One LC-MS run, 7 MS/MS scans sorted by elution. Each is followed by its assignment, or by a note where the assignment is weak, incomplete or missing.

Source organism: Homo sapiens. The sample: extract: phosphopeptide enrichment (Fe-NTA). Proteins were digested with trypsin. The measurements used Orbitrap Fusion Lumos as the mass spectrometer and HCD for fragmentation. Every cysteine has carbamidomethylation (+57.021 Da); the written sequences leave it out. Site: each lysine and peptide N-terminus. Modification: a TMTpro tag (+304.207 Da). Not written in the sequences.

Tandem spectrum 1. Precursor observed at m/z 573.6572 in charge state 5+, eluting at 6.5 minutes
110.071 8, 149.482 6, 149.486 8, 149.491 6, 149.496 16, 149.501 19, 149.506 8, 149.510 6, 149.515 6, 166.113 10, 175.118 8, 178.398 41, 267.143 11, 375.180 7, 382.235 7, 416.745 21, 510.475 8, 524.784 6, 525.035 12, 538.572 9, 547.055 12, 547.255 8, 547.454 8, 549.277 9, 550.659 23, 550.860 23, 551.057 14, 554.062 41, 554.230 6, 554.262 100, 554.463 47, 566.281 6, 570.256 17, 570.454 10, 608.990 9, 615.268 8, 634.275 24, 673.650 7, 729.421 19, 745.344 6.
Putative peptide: VGPGNHGTEGSGGERHS[+79.9663]DTDSDRR [35%]; VGPGNHGTEGS[+79.9663]GGERHSDTDSDRR [30%]; VGPGNHGT[+79.9663]EGSGGERHSDTDSDRR [20%]
Same sequence; the site is what is uncertain.
Taxon: Homo sapiens
Fragment matches for the first candidate:
110.071 8 H immonium, 149.482 6 ?, 149.486 8 ?, 149.491 6 ?, 149.496 16 ?, 149.501 19 ?, 149.506 8 ?, 149.510 6 ?, 149.515 6 ?, 166.113 10 y2^2, 175.118 8 y1, 178.398 41 ?, 267.143 11 y4^2, 375.180 7 y6^2, 382.235 7 ?, 416.745 21 ?, 510.475 8 ?, 524.784 6 ?, 525.035 12 ?, 538.572 9 ?, 547.055 12 ?, 547.255 8 ?, 547.454 8 ?, 549.277 9 ?, 550.659 23 ?, 550.860 23 ?, 551.057 14 ?, 554.062 41 precursor-H3PO4^5, 554.230 6 ?, 554.262 100 precursor-H3PO4^5 isotope, 554.463 47 precursor-H3PO4^5 2nd isotope, 566.281 6 b15^3, 570.256 17 precursor-NH3^5, 570.454 10 precursor-NH3^5 isotope, 608.990 9 ?, 615.268 8 ?, 634.275 24 ?, 673.650 7 ?, 729.421 19 b5, 745.344 6 ?.

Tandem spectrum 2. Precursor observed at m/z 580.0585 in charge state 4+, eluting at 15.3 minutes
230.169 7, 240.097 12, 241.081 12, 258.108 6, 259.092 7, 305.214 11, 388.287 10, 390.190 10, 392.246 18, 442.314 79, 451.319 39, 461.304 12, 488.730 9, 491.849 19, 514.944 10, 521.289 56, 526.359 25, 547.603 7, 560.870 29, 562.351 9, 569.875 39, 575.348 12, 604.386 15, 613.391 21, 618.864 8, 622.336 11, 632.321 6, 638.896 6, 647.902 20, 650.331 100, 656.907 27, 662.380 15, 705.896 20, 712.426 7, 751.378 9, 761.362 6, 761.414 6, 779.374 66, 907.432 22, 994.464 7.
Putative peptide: SEEEQSSSS[+79.9663]VKK [98%]
Theoretical neutral mass: 2316.2032 Da | Share of listed intensity explained: 81% | Cleavages seen: 11 of 11 | Taxon: Homo sapiens
Fragment matches:
230.169 7 ?, 240.097 12 int EQ-H2O, 241.081 12 int EE-H2O, 258.108 6 int EQ, 259.092 7 int EE, 305.214 11 whole tag, 388.287 10 ?, 390.190 10 ?, 392.246 18 b1, 442.314 79 y2^2, 451.319 39 y1, 461.304 12 ?, 488.730 9 ?, 491.849 19 y3^2, 514.944 10 ?, 521.289 56 b2, 526.359 25 y4-H3PO4^2, 547.603 7 ?, 560.870 29 ?, 562.351 9 ?, 569.875 39 y5-H3PO4^2, 575.348 12 y4^2, 604.386 15 ?, 613.391 21 y6-H3PO4^2, 618.864 8 y5^2, 622.336 11 a3, 632.321 6 b3-H2O, 638.896 6 ?, 647.902 20 ?, 650.331 100 b3, 656.907 27 y7-H3PO4^2, 662.380 15 y6^2, 705.896 20 y7^2, 712.426 7 ?, 751.378 9 a4, 761.362 6 b4-H2O, 761.414 6 y8-NH3^2, 779.374 66 b4, 907.432 22 b5, 994.464 7 b6.

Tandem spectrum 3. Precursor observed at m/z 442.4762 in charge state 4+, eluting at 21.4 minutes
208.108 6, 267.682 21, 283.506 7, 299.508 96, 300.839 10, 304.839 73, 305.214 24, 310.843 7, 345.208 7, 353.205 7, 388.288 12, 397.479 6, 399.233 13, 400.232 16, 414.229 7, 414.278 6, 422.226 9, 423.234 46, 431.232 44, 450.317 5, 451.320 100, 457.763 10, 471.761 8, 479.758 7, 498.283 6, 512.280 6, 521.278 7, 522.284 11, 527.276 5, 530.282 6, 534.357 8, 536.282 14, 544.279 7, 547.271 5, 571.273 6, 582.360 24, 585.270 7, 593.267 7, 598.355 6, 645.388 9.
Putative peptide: RPM[+15.9949]SS[+79.9663]PEMK [60%]; RPMSS[+79.9663]PEM[+15.9949]K [25%]; RPM[+15.9949]S[+79.9663]SPEMK [10%]
Same sequence; the site is what is uncertain.
Taxon: Homo sapiens
Fragment matches for the first candidate:
208.108 6 ?, 267.682 21 ?, 283.506 7 ?, 299.508 96 ?, 300.839 10 ?, 304.839 73 ?, 305.214 24 whole tag, 310.843 7 ?, 345.208 7 ?, 353.205 7 b3^2, 388.288 12 ?, 397.479 6 ?, 399.233 13 ?, 400.232 16 ?, 414.229 7 ?, 414.278 6 ?, 422.226 9 ?, 423.234 46 ?, 431.232 44 b5-H3PO4^2, 450.317 5 ?, 451.320 100 y1, 457.763 10 ?, 471.761 8 ?, 479.758 7 b6-H3PO4^2, 498.283 6 ?, 512.280 6 ?, 521.278 7 ?, 522.284 11 ?, 527.276 5 ?, 530.282 6 ?, 534.357 8 ?, 536.282 14 ?, 544.279 7 b7-H3PO4^2, 547.271 5 ?, 571.273 6 ?, 582.360 24 y2, 585.270 7 ?, 593.267 7 b7^2, 598.355 6 ?, 645.388 9 ?.

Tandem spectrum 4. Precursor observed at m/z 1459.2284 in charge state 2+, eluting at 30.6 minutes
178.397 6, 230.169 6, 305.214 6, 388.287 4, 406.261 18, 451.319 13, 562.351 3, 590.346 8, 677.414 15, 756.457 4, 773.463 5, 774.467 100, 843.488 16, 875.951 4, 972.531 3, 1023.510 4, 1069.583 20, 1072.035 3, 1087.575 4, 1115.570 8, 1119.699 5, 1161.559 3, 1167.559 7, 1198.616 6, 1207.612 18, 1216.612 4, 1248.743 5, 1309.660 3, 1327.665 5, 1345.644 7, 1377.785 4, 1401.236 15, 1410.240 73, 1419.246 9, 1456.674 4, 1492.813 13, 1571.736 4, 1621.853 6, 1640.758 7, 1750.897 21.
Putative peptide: TPSPKEEDEEPES[+79.9663]PPEK [99%]
Theoretical neutral mass: 2916.4463 Da | Share of listed intensity explained: 84% | Cleavages seen: 11 of 16 | Taxon: Homo sapiens
Fragment matches:
178.397 6 ?, 230.169 6 ?, 305.214 6 whole tag, 388.287 4 ?, 406.261 18 b1, 451.319 13 y1, 562.351 3 a3, 590.346 8 b3, 677.414 15 y3, 756.457 4 y4-H2O, 773.463 5 ?, 774.467 100 y4, 843.488 16 y5-H3PO4, 875.951 4 b10^2, 972.531 3 y6-H3PO4, 1023.510 4 b13-H3PO4^2, 1069.583 20 y7-H3PO4, 1072.035 3 b14-H3PO4^2, 1087.575 4 ?, 1115.570 8 y14-H3PO4^2, 1119.699 5 b5, 1161.559 3 ?, 1167.559 7 y7, 1198.616 6 y8-H3PO4, 1207.612 18 y16-H3PO4^2, 1216.612 4 ?, 1248.743 5 b6, 1309.660 3 ?, 1327.665 5 y9-H3PO4, 1345.644 7 ?, 1377.785 4 b7, 1401.236 15 ?, 1410.240 73 precursor-H3PO4^2, 1419.246 9 ?, 1456.674 4 ?, 1492.813 13 b8, 1571.736 4 y11-H3PO4, 1621.853 6 b9, 1640.758 7 ?, 1750.897 21 b10.

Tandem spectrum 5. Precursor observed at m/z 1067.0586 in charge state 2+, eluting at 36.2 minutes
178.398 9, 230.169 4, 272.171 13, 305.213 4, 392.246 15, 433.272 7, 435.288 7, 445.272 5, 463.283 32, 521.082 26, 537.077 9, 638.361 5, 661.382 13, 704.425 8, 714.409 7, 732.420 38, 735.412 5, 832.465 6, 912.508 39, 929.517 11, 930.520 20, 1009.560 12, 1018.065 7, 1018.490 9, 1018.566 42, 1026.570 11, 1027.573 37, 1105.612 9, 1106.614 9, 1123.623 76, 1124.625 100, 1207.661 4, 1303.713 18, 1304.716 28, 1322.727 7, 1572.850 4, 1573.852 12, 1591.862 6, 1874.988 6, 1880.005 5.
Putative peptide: SAPTAPT[+79.9663]PPPPPPPATPR [99%]
Theoretical neutral mass: 2132.0992 Da | Share of listed intensity explained: 71% | Cleavages seen: 11 of 17 | Taxon: Homo sapiens
Fragment matches:
178.398 9 ?, 230.169 4 ?, 272.171 13 y2, 305.213 4 whole tag, 392.246 15 b1, 433.272 7 ?, 435.288 7 a2, 445.272 5 b2-H2O, 463.283 32 b2, 521.082 26 ?, 537.077 9 ?, 638.361 5 y6, 661.382 13 b4, 704.425 8 a5, 714.409 7 b5-H2O, 732.420 38 b5, 735.412 5 y7, 832.465 6 y8, 912.508 39 b7-H3PO4, 929.517 11 y9, 930.520 20 ?, 1009.560 12 b8-H3PO4, 1018.065 7 precursor-H3PO4^2, 1018.490 9 ?, 1018.566 42 ?, 1026.570 11 y10, 1027.573 37 ?, 1105.612 9 y11-H2O, 1106.614 9 b9-H3PO4, 1123.623 76 y11, 1124.625 100 y11 isotope, 1207.661 4 ?, 1303.713 18 y13-H3PO4, 1304.716 28 y13-H3PO4 isotope, 1322.727 7 ?, 1572.850 4 y16-H3PO4, 1573.852 12 ?, 1591.862 6 b14-H3PO4, 1874.988 6 ?, 1880.005 5 ?.

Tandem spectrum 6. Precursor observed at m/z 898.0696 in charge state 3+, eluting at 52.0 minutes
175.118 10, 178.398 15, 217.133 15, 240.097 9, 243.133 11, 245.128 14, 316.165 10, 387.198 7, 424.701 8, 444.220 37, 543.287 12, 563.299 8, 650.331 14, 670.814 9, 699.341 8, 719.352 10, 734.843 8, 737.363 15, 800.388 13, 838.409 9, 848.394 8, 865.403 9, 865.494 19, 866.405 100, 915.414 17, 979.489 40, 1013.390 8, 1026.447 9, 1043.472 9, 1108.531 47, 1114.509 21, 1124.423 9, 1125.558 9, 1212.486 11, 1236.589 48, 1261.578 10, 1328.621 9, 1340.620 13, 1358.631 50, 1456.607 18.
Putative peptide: EESSELEQPFAQDTS[+79.9663]SVGPDR [60%]; EESSELEQPFAQDTSS[+79.9663]VGPDR [35%]
Same sequence; the site is what is uncertain.
Fragment matches for the first candidate:
175.118 10 y1, 178.398 15 ?, 217.133 15 int PF-CO, 240.097 9 ?, 243.133 11 int EL, 245.128 14 int PF, 316.165 10 int PFA, 387.198 7 y3, 424.701 8 ?, 444.220 37 y4, 543.287 12 y5, 563.299 8 b2, 650.331 14 b3, 670.814 9 ?, 699.341 8 y7-H3PO4, 719.352 10 b4-H2O, 734.843 8 ?, 737.363 15 b4, 800.388 13 y8-H3PO4, 838.409 9 a5, 848.394 8 b5-H2O, 865.403 9 precursor-H3PO4^3, 865.494 19 ?, 866.405 100 b5, 915.414 17 y9-H3PO4, 979.489 40 b6, 1013.390 8 y9, 1026.447 9 ?, 1043.472 9 y10-H3PO4, 1108.531 47 b7, 1114.509 21 y11-H3PO4, 1124.423 9 y10-NH3, 1125.558 9 ?, 1212.486 11 y11, 1236.589 48 b8, 1261.578 10 y12-H3PO4, 1328.621 9 ?, 1340.620 13 ?, 1358.631 50 y13-H3PO4, 1456.607 18 y13.

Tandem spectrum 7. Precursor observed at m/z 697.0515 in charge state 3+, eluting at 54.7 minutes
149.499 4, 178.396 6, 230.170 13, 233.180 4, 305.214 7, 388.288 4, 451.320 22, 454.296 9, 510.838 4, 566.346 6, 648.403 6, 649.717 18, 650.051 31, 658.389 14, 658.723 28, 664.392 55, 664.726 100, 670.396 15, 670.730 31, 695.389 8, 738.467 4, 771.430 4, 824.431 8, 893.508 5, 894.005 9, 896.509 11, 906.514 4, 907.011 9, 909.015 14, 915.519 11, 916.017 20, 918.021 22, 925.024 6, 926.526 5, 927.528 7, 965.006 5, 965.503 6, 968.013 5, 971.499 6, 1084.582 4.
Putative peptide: KTS[+79.9663]LFEEDK [80%]; KT[+79.9663]SLFEEDK [15%]
Same sequence; the site is what is uncertain.
Taxon: Homo sapiens
Fragment matches for the first candidate:
149.499 4 ?, 178.396 6 ?, 230.170 13 ?, 233.180 4 ?, 305.214 7 whole tag, 388.288 4 ?, 451.320 22 y1, 454.296 9 b3-H3PO4^2, 510.838 4 b4-H3PO4^2, 566.346 6 y2, 648.403 6 ?, 649.717 18 ?, 650.051 31 ?, 658.389 14 ?, 658.723 28 ?, 664.392 55 precursor-H3PO4^3, 664.726 100 precursor-H3PO4^3 isotope, 670.396 15 ?, 670.730 31 ?, 695.389 8 y3, 738.467 4 ?, 771.430 4 ?, 824.431 8 y4, 893.508 5 ?, 894.005 9 ?, 896.509 11 ?, 906.514 4 ?, 907.011 9 ?, 909.015 14 ?, 915.519 11 ?, 916.017 20 ?, 918.021 22 ?, 925.024 6 ?, 926.526 5 ?, 927.528 7 ?, 965.006 5 ?, 965.503 6 ?, 968.013 5 ?, 971.499 6 y5, 1084.582 4 y6.